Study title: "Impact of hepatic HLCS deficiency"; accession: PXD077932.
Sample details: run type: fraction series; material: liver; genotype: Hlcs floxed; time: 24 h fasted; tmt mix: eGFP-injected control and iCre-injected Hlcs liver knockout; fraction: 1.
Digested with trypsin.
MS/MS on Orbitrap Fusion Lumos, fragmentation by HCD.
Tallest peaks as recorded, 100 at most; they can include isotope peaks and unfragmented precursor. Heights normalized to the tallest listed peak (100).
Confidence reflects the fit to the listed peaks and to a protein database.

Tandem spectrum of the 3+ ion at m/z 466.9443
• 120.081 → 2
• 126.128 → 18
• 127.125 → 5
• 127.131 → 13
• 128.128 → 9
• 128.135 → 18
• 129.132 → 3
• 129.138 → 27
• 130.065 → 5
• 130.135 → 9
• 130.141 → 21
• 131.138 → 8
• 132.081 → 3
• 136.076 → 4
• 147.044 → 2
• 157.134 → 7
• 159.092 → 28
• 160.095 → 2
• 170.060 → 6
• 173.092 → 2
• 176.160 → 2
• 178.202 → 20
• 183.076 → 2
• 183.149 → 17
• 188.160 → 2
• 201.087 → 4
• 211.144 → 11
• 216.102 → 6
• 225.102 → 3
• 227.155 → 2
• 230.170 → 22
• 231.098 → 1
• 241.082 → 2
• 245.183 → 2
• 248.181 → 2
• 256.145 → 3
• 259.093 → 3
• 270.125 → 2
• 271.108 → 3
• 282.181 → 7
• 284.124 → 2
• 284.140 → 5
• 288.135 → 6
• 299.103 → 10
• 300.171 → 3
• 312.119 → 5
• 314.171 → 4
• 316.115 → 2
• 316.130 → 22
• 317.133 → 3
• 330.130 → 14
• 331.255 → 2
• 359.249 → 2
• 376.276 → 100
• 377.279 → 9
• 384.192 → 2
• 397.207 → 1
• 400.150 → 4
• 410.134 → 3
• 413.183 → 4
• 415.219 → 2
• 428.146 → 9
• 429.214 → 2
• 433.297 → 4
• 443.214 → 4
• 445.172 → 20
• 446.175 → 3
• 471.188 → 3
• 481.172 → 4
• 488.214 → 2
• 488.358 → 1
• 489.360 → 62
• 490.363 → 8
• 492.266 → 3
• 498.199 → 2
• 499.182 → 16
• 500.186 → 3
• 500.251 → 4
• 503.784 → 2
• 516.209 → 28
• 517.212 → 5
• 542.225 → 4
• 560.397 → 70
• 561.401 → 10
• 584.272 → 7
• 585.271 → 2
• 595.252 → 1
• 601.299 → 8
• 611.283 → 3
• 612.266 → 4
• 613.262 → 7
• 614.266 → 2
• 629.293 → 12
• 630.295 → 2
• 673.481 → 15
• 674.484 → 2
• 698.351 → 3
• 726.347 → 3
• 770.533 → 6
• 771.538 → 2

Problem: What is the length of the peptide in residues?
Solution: 10 amino acid residues.

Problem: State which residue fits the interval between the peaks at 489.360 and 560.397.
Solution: Here the gap is 71.037, a match for alanine (A) with its residue mass of 71.037.

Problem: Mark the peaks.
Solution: 376.276 is y(1), 560.397 is y(3), 489.360 is y(2), 159.092 is Imm-W, 516.209 is b(4), 129.138 is reporter, 316.130 is b(2), 230.170 is intact tag, 130.141 is reporter, 445.172 is b(3), 128.135 is reporter, 126.128 is reporter, 183.149 is int(IP-CO), 673.481 is y(4), 330.130 is int(EEA), 127.131 is reporter, 629.293 is b(5), 211.144 is int(IP), 561.401 is y(3) isotope, 128.128 is reporter, 130.135 is reporter, 377.279 is y(1) isotope, 601.299 is a(5), 490.363 is y(2) isotope, 131.138 is reporter, 282.181 is int(AIP), 288.135 is a(2), 770.533 is y(5), 312.119 is int(EEA-H2O), 517.212 is b(4) isotope, 127.125 is reporter, 314.171 is int(EAI), 443.214 is int(EEAI), 201.087 is int(EA), 259.093 is int(EE), 726.347 is b(6), 446.175 is b(3) isotope, 129.132 is reporter, 698.351 is a(6), 611.283 is b(5)-H2O, 317.133 is b(2) isotope, 241.082 is int(EE-H2O), 160.095 is Imm-W isotope, 498.199 is b(4)-H2O, 488.214 is a(4), 359.249 is y(1)-NH3, 674.484 is y(4) isotope, 173.092 is int(EA-CO), 183.076 is int(EA-H2O), 771.538 is y(5) isotope, 630.295 is b(5) isotope, 245.183 is y(2)++, 231.098 is int(EE-CO)

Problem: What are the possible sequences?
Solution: WEEAIPLALK[+229.1629] (confident)

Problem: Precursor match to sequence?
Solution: Error -0.8 ppm vs. calculated m/z 466.9447.